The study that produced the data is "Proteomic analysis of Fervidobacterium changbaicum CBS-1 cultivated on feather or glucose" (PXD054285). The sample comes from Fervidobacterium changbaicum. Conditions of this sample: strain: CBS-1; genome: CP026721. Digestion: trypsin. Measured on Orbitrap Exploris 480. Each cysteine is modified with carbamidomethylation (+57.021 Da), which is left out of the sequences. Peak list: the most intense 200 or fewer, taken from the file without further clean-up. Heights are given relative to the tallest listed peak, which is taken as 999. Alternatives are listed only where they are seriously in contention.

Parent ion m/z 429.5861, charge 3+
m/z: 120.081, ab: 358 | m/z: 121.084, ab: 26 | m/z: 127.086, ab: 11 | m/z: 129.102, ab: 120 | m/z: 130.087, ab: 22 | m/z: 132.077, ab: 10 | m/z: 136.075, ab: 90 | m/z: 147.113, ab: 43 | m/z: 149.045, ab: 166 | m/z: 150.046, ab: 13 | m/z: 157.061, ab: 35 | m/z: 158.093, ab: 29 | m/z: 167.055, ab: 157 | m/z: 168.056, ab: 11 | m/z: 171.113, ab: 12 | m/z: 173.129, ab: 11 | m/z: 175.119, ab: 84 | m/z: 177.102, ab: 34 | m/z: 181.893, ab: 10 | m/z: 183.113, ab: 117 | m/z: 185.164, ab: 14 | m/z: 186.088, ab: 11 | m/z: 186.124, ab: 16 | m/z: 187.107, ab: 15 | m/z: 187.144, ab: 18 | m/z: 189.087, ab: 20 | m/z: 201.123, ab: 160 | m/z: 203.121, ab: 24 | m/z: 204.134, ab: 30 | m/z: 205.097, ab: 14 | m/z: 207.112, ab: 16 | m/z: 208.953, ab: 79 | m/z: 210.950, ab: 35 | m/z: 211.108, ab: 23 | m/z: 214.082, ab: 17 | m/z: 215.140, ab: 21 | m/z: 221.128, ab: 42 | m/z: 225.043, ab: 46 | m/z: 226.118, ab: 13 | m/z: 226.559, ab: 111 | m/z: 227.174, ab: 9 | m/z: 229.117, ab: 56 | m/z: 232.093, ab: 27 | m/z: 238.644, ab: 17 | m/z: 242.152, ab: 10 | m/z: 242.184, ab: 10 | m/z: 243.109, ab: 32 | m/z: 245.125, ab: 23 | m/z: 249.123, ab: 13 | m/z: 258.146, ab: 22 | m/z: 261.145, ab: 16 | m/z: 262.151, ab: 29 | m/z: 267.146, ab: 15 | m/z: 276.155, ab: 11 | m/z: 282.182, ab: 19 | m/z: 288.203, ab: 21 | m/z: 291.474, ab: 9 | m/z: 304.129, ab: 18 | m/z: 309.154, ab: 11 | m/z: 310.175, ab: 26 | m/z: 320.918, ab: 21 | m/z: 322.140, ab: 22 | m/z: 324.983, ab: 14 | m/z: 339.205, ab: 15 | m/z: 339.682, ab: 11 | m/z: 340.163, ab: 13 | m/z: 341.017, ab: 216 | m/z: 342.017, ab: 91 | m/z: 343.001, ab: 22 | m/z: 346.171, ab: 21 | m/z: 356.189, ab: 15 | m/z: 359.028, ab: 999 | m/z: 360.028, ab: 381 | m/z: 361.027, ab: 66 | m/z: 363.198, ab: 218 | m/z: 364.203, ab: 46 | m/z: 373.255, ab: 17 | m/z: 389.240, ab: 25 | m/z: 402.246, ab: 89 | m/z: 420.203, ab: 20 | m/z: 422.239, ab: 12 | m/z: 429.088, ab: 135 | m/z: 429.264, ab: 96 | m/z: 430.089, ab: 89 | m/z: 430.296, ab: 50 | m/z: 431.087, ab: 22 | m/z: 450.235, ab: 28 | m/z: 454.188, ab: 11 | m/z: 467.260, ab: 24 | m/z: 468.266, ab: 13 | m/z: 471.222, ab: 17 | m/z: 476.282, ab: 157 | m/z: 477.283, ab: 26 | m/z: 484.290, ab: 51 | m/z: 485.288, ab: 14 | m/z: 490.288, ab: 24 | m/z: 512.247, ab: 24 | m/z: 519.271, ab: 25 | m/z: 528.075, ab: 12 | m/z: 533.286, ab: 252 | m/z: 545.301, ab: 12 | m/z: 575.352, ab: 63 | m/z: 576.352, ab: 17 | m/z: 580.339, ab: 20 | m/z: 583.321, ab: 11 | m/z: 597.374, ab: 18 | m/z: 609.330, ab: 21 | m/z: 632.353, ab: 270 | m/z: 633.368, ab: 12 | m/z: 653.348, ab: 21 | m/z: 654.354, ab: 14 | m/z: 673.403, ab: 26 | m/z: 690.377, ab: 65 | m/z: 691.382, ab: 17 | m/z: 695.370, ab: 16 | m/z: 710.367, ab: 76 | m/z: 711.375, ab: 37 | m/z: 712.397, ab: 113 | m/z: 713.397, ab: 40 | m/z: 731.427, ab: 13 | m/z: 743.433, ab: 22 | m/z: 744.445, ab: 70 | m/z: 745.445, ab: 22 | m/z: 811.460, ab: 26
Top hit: KINQLDVITSR
Confidence in the match: 0.99
Lower-ranked matches: nothing close
PTMs: none | Calculated mass: 1285.7354 Da | Error: +0.8 ppm | Intensity explained: 17% | Cleavages seen: 8 of 10 | Taxon: Fervidobacterium changbaicum | Observed mass: 1285.736 Da
Peaks accounted for: y1 +R 175.119; y2 +S 262.151; y3 +T 363.198; y4 +I 476.282; y4^2 238.644; y5 +V 575.352; y6 +D 690.377; b2 +KI 242.184; b4 +NQ 484.290; b5 +L 597.374; b6 +D 712.397; b7 +V 811.460; y1-NH3 158.093; y2-NH3 245.125; y3-NH3 346.171; b3-NH3 339.205; b4-NH3 467.260; b5-NH3 580.339; b6-NH3 695.370; y3+i 364.203; b4-NH3+i 468.266; y4+i 477.283; y5+i 576.352; y6+i 691.382; b6+i 713.397
Looks chimeric with: FGYTIEK, charge 2, m/z 429.22; its peaks: y1 147.113; b2 205.097; y2 276.155; y3 389.240; y4 490.288; y5 653.348; y6 710.367